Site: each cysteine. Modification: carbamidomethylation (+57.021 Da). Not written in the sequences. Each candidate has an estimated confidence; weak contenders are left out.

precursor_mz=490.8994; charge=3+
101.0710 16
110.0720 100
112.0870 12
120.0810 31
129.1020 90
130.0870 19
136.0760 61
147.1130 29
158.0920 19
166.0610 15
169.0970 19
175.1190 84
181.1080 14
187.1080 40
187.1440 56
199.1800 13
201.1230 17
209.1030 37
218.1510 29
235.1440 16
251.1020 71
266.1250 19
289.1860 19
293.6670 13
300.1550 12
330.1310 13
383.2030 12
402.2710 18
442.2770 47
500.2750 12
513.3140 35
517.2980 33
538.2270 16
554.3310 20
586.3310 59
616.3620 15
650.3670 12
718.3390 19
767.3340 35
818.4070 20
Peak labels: 147.1130 [y1+ +K]; 218.1510 [y2+ +A]; 289.1860 [y3+ +A]; 402.2710 [y4+ +L]; 517.2980 [y5+ +D]; 616.3620 [y6+ +V]; 209.1030 [b2+ +AH]; 266.1250 [b3+ +G]; 129.1020 [y1-H2O+]; 130.0870 [y1-NH3+]; 201.1230 [y2-NH3+]; 500.2750 [y5-NH3+]; 181.1080 [a2+]; 300.1550 [internal DLA]; 330.1310 [internal DVD]; 110.0720 [Imm-H]
Putative peptide: AHGAGGSDSDVDLAAK
Est. probability: 0.99
Chemical formula: C59H95N19O25 | Calculated monoisotopic mass: 1469.6746 Da | Explained intensity: 39% | From protein: Cytochrome-c oxidase assembly protein (NCU01657, Q1K4Y9) | Position in protein: 161-176 | Measured neutral mass: 1469.676 Da | Order not shown by the fragments: A1-H2, A4-D10

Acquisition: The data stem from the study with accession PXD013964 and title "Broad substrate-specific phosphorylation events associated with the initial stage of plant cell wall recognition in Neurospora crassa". Sample source (organism): Neurospora crassa. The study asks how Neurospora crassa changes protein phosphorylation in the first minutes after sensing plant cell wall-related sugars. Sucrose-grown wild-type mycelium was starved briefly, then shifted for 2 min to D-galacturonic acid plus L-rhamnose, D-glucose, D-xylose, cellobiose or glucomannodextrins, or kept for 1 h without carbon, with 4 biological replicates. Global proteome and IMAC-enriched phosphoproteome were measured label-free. Sample conditions: strain: FGSC 2489; genotype: wild type; medium: Vogel's salts, pre-grown on 2% sucrose; treatment: glucomannodextrins; dose: 2 mM; time: 2 minute. Digestion: trypsin. Data acquired on Q Exactive.